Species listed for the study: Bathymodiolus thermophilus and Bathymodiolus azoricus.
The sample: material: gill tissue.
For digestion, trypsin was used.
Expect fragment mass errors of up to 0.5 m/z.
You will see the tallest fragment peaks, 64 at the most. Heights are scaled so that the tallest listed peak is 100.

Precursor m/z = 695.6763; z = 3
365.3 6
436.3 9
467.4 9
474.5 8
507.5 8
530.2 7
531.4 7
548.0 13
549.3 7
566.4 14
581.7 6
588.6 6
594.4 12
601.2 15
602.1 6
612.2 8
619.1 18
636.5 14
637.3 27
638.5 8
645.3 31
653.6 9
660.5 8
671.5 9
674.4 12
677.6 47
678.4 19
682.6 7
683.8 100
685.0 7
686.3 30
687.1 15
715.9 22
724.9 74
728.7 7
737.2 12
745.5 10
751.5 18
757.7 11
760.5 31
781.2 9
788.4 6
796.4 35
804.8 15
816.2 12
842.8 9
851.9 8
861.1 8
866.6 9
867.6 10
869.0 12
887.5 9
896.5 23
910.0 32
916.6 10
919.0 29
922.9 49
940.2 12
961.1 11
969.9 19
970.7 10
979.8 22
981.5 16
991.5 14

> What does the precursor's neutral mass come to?
In daltons, 2084.007, from (m/z − 1.00728) × 3.

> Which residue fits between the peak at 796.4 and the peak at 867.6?
Gap of 71.2 observed, consistent with residue mass 71.0 for alanine (A).

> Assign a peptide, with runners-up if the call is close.
  TFSTEAPEQINATTSAAAFK - 0.99

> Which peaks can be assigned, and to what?
724.9 [y14^2], 796.4 [y8], 645.3 [b12^2], 760.5 [y15^2], 919.0 [y18^2], 637.3 [b6], 896.5 [b18^2], 969.9 [b19^2], 678.4 [y7-17], 981.5 [y10], 566.4 [b5], 636.5 [b12-18^2], 991.5 [b9], 548.0 [y11^2], 594.4 [y6], 867.6 [y9], 436.3 [y4], 507.5 [y5], 851.9 [b17-18^2], 861.1 [b17^2], 612.2 [y12^2], 365.3 [y3]

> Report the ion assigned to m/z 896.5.
m/z 896.5 is identified as b18^2, representing the first 18 residues (TFSTEAPEQINATTSAAA), charge 2+.

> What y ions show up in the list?
y3, y4, y5, y6, y8, y9, y10, y11, y12, y14, y15 and y18.

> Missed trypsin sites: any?
No missed cleavages.

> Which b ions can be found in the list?
b5, b6, b9, b12, b17, b18 and b19.